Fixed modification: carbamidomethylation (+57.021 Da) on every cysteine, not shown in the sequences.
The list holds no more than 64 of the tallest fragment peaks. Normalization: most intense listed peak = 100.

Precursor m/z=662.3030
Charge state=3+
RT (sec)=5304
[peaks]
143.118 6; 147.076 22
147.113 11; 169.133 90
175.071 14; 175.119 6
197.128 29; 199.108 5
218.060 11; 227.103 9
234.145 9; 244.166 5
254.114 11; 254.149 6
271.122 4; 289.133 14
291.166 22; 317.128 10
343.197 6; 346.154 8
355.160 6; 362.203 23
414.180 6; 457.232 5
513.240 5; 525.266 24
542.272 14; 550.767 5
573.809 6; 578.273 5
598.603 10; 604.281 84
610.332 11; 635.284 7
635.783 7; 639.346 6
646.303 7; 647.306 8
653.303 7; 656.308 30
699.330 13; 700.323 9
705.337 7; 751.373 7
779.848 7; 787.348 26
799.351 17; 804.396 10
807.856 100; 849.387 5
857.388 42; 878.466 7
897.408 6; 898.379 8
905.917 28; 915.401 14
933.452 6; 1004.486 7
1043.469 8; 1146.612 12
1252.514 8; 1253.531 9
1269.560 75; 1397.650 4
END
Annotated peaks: y1 (147.113); y2 (234.145); y3 (291.166); y4 (362.203); y5 (525.266); y6 (656.308); y7 (787.348); y8 (915.401); y9 (1043.469); y11 (1269.560); y11 2+ (635.284); y12 (1397.650); y12 2+ (699.330); y14 2+ (807.856); y15 2+ (857.388); y16 2+ (905.917); y16 3+ (604.281); b2 (175.071); y8-NH3 (898.379); y14-NH3 2+ (799.351); b3-H2O (254.114); a2 (147.076); internal-PV-CO (169.133); internal-PV (197.128); internal-PE-CO (199.108); internal-GC (218.060); internal-PE (227.103); internal-PVG (254.149); internal-CK (289.133); internal-VGC (317.128); internal-GCK (346.154); internal-PEQ (355.160); internal-PVGC (414.180); internal-PVGCK (542.272); y11 2+ isotope (635.783)
Matches: {"SSPVGCKPEQQMMYAGSK": "99%"}
Precursor mass error: +1.0 ppm
Explained intensity: 80%

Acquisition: organism=Homo sapiens. Sample conditions: material: peripheral blood mononuclear cell nuclear extract; treatment: none (nuclear proteome); extract: nuclear extract, FASP digest; method: label-free, SAX fractionation; fraction: SAX pH 11. Fragmentation was carried out by HCD.